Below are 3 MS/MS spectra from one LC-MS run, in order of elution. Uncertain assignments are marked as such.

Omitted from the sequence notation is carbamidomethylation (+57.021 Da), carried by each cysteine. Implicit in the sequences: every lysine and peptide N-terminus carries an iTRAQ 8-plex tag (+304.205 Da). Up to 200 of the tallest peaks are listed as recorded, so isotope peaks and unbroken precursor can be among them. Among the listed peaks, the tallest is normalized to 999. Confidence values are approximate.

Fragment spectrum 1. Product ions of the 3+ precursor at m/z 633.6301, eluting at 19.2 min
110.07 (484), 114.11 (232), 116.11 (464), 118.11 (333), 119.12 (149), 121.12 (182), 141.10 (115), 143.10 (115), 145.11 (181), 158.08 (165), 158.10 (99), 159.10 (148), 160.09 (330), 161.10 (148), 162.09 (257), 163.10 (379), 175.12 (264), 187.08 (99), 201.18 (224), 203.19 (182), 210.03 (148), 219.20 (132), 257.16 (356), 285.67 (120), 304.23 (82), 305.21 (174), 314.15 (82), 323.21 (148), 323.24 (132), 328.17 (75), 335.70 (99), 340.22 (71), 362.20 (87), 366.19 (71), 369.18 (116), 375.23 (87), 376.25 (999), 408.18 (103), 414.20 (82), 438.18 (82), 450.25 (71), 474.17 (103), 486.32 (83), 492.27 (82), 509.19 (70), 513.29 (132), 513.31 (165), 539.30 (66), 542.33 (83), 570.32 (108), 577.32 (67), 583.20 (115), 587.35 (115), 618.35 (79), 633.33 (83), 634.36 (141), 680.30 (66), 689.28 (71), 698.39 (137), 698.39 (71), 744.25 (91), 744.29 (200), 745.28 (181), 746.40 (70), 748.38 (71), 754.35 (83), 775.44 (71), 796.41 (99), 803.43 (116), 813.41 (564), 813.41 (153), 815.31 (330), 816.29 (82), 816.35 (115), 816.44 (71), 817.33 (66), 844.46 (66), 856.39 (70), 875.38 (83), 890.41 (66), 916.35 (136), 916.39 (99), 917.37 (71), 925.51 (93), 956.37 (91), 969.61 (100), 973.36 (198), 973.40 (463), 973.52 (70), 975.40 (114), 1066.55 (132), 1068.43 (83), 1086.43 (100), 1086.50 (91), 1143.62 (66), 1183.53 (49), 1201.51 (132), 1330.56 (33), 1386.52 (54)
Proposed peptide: no reliable match

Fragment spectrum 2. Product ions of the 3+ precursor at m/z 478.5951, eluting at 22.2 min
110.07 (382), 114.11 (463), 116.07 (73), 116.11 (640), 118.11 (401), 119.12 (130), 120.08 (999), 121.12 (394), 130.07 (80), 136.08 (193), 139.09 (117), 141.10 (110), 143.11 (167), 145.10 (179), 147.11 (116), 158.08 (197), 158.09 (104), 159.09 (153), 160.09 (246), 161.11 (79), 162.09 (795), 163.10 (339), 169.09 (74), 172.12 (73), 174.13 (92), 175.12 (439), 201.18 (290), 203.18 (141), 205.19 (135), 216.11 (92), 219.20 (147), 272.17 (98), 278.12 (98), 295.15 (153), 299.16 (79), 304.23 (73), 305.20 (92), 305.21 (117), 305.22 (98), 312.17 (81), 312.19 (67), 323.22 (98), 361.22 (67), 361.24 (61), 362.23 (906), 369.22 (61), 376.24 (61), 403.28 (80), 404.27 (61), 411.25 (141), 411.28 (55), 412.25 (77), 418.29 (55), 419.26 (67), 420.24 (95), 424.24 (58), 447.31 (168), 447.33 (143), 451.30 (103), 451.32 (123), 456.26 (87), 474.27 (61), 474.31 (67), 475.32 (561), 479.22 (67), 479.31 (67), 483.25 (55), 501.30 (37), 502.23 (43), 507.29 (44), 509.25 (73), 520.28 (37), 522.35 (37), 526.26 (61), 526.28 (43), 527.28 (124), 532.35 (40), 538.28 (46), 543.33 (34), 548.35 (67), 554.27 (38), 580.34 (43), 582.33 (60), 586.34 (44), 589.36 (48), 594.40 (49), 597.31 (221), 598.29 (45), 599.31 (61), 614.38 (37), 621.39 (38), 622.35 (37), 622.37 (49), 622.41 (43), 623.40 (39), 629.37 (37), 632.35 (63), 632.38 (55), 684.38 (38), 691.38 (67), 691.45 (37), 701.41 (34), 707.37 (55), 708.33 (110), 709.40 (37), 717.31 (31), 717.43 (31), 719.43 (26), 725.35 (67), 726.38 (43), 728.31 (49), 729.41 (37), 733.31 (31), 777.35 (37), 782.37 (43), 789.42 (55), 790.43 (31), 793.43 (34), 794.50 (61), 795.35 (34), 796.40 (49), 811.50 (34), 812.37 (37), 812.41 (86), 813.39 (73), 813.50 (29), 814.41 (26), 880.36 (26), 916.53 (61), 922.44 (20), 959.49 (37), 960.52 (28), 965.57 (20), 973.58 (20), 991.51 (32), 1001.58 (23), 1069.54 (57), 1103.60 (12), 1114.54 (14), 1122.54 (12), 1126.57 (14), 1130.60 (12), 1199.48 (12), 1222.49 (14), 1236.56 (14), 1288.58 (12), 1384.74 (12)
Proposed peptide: GIFSQADVHR 75%
What each peak is:
mz,ion
362.23,b(1)+
116.11,reporter ion
475.32,b(2)+
114.11,reporter ion
175.12,y(1)+
118.11,reporter ion
121.12,reporter ion
110.07,H immonium
597.31,y(5)+
295.15,y(2)-NH3+
447.33,a(2)+
411.25,y(3)+
119.12,reporter ion
305.21,tag ion
708.33,y(6)-NH3+
158.09,y(1)-NH3+
812.41,y(7)+
299.16,y(5)++
412.25,y(3)+ isotope
509.25,y(4)-NH3+
707.37,y(6)-H2O+
594.40,a(3)+
526.28,y(4)+

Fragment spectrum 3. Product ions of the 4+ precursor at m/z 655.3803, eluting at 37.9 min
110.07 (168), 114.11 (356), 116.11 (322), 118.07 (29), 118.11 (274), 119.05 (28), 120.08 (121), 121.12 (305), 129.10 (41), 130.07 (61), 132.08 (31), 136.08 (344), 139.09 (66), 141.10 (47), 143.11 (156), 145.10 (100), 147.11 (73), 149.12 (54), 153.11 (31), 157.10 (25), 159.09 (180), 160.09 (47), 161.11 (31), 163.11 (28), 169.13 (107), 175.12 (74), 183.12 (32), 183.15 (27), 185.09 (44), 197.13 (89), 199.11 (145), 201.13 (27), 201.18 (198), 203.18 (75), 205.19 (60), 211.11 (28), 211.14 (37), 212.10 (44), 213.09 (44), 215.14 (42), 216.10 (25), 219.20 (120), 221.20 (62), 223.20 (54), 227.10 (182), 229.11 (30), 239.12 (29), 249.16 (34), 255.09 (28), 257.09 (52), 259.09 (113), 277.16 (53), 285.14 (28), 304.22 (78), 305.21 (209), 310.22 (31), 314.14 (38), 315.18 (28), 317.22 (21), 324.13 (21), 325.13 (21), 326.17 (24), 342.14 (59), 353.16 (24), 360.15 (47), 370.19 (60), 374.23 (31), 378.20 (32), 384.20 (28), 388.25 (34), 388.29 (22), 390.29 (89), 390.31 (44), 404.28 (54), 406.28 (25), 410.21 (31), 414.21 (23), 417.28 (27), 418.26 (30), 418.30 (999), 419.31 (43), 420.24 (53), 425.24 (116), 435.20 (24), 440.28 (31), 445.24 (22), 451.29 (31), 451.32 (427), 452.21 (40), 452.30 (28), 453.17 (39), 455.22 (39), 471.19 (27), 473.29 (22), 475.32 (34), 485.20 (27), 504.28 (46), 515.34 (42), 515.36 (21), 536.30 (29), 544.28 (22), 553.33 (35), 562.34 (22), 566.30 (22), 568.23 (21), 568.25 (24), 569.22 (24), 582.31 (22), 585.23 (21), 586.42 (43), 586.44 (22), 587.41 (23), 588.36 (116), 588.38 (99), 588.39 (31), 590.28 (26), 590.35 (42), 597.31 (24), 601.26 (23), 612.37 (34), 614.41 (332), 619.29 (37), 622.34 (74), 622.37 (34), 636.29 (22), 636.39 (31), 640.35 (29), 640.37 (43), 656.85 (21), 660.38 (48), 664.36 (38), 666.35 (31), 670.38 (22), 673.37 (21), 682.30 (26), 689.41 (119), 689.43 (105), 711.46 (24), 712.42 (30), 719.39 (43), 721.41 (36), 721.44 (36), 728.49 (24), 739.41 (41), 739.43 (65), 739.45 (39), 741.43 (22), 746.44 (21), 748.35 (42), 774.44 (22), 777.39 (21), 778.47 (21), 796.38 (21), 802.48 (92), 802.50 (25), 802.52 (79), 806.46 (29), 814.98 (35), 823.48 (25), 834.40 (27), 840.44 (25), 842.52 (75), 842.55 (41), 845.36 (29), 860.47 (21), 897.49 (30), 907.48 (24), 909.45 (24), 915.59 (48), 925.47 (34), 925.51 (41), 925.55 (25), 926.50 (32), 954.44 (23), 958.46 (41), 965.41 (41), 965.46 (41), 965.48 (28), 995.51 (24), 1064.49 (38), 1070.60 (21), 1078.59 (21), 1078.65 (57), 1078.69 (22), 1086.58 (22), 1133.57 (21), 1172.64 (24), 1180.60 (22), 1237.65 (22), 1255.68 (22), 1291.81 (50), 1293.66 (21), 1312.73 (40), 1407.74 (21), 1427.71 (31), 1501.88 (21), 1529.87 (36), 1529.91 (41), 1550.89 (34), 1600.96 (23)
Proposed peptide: LPVIDPESGNTLYILTHK 95%
What each peak is:
mz,ion
418.30,b(1)+
451.32,y(1)+
114.11,reporter ion
136.08,Y immonium
614.41,b(3)+
116.11,reporter ion
121.12,reporter ion
118.11,reporter ion
305.21,tag ion
110.07,H immonium
425.24,internal PVID
689.43,y(3)+
588.38,y(2)+
802.52,y(4)+
842.52,b(5)+
1078.65,y(6)+
915.59,y(5)+
360.15,internal SGNT
390.31,a(1)+
586.42,a(3)+
1550.89,y(11)+
378.20,internal TLY
326.17,internal IDP
515.36,b(2)+

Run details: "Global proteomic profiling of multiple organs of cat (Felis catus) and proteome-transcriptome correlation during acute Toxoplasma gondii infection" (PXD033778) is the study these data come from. Sampled organism(s): Felis catus. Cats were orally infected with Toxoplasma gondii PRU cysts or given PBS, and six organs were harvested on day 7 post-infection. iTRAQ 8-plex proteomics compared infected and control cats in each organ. Sample details: time: 7 days post-infection. The peptides come from proteins digested with trypsin. Note that the instrument was TripleTOF 5600.